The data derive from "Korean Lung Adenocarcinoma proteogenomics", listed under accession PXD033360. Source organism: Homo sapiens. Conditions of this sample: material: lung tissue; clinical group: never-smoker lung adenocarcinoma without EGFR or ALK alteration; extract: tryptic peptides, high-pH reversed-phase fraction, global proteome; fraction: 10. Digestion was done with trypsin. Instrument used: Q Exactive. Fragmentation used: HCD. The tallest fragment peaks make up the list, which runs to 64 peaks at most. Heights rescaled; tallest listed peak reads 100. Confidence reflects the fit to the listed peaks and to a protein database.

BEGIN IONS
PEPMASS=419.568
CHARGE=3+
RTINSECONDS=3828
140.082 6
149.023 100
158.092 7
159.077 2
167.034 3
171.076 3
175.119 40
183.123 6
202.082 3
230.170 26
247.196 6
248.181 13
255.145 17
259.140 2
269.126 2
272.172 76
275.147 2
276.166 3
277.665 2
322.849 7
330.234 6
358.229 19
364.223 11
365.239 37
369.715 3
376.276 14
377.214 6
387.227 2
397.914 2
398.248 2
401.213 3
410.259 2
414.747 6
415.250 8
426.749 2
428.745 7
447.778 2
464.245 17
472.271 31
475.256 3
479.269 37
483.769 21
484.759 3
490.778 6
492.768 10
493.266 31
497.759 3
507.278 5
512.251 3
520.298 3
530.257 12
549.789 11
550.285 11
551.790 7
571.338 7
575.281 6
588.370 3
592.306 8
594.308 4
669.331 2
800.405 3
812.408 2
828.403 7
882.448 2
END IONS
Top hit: [TMT6plex]-QNVREEPR
Conf.: 0.99
PTMs: a TMT 6/10/11-plex tag on the N-terminus; Formula: C49[13C]4H90N17[15N]O17; Intensity explained: 42%; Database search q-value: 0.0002; Protein: Phospholipase D1 (PLD1, Q13393); Residues: 151-158; Precursor neutral mass: 1255.682 Da
Matched peaks: 158.092 -> y1-NH3, 175.119 -> y1, 230.170 -> tag ion, 255.145 -> y2-NH3, 272.172 -> y2, 330.234 -> a1, 358.229 -> b1, 364.223 -> b4²⁺, 401.213 -> y3, 428.745 -> b5²⁺, 472.271 -> b2, 484.759 -> b6-NH3²⁺, 493.266 -> b6²⁺, 512.251 -> y4-H2O, 530.257 -> y4, 571.338 -> b3, 669.331 -> y5-NH3, 882.448 -> y7-NH3